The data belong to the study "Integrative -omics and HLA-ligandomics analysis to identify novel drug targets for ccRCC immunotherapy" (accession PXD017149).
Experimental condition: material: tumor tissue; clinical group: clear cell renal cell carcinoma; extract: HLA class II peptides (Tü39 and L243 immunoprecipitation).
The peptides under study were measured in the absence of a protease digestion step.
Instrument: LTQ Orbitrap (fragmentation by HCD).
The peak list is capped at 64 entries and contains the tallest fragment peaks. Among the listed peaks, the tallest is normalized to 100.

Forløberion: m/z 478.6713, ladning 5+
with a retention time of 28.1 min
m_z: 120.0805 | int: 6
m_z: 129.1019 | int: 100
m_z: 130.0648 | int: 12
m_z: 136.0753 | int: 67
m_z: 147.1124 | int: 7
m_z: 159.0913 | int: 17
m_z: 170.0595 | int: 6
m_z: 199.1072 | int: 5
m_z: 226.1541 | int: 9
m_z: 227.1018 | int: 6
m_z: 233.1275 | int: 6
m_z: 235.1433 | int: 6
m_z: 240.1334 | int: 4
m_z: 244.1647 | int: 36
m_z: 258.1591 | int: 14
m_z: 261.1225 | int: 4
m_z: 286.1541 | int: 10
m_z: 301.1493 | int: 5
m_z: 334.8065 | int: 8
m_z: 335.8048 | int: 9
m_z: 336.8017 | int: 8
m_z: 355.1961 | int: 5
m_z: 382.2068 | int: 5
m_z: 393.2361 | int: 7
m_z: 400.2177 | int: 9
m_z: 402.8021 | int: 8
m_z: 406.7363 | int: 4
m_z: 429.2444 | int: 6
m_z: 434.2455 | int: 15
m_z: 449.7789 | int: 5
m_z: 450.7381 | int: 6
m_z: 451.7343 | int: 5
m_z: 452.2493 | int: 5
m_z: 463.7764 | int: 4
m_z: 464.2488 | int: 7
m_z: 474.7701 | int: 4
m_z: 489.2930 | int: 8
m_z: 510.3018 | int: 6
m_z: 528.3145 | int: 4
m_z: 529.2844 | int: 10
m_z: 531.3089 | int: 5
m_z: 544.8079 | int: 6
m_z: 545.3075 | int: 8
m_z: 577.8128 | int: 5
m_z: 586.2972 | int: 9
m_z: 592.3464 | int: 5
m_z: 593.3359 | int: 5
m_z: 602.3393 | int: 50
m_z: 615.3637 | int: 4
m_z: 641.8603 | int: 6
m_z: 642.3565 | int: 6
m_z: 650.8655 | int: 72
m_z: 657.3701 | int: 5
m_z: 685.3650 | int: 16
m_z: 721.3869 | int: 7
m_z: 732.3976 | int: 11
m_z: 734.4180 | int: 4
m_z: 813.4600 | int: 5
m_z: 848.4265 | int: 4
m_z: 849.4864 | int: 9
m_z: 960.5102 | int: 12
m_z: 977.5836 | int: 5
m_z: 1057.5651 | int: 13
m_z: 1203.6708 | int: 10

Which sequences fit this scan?
IKGDKVWVYPPEKKEKGYPK
Conf.: secure, 99%

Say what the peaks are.
129.1019 y1-H2O | 136.0753 Imm-Y | 147.1124 y1 | 159.0913 Imm-W | 199.1072 b4-NH3++ | 226.1541 y2-H2O | 227.1018 internal PE | 233.1275 internal YP-CO | 244.1647 y2 | 258.1591 internal VW-CO | 261.1225 internal YP | 286.1541 internal VW | 301.1493 internal KGD | 355.1961 internal PEK | 400.2177 internal GDKV | 429.2444 internal KGDK | 434.2455 y11+++ | 452.2493 internal PPEK | 463.7764 b8++ | 464.2488 y4 | 489.2930 y8++ | 544.8079 y9-H2O++ | 545.3075 b9++ | 592.3464 y5 | 593.3359 y10-H2O++ | 602.3393 y10++ | 641.8603 y11-H2O++ | 642.3565 b11++ | 650.8655 y11++ | 721.3869 y6 | 732.3976 y12++ | 849.4864 y7 | 977.5836 y8 | 1203.6708 y10

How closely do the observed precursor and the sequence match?
Taking 478.6714 as the calculated m/z, the error equals -0.2 ppm.